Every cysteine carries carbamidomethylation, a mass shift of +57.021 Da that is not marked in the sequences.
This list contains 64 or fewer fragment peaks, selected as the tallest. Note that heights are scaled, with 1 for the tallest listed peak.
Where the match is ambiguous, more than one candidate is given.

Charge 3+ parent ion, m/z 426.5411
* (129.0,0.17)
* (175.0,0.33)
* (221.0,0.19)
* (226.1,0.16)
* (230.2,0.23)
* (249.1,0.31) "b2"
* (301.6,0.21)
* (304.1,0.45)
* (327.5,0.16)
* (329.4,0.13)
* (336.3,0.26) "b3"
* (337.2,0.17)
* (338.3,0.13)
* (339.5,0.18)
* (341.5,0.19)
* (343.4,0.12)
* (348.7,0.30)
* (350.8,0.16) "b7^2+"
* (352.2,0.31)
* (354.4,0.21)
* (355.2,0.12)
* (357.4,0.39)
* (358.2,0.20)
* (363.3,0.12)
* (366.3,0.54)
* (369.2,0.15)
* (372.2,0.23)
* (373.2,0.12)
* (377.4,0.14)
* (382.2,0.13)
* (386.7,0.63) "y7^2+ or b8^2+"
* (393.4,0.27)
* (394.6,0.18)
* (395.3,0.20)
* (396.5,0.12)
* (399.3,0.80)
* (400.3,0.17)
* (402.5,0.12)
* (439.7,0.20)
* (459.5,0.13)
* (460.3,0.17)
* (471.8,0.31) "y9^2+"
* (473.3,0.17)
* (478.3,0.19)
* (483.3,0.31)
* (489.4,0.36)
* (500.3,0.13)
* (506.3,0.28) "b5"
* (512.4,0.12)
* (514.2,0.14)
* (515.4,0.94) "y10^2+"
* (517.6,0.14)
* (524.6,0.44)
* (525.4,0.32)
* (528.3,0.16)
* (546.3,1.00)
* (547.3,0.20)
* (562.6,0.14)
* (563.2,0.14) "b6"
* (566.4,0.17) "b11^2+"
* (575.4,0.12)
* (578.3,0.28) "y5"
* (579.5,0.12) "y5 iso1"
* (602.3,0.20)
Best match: (-17.03)-QHSGIGHAM(+15.99)VNK - high
Modified residues: cyclisation to pyroglutamate on the N-terminus and oxidation on M9 | Molecular formula: C53H84N18O17S | Calculated monoisotopic mass: 1276.5983 Da | Error: +2.5 ppm | Bonds covered: 6 of 11 | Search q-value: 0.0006 | Precursor neutral mass: 1276.601 Da

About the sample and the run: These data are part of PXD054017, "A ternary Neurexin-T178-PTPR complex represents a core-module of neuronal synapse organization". The study's record names Mus musculus and Rattus norvegicus. Recorded for this sample: material: brain membrane fraction; treatment: affinity purification with anti-NRX1-3; method: Orbitrap Elite, CID top10. Digestion protease: trypsin. The technique used to fragment the peptides was CID. Expect fragment mass errors of up to 0.5 m/z.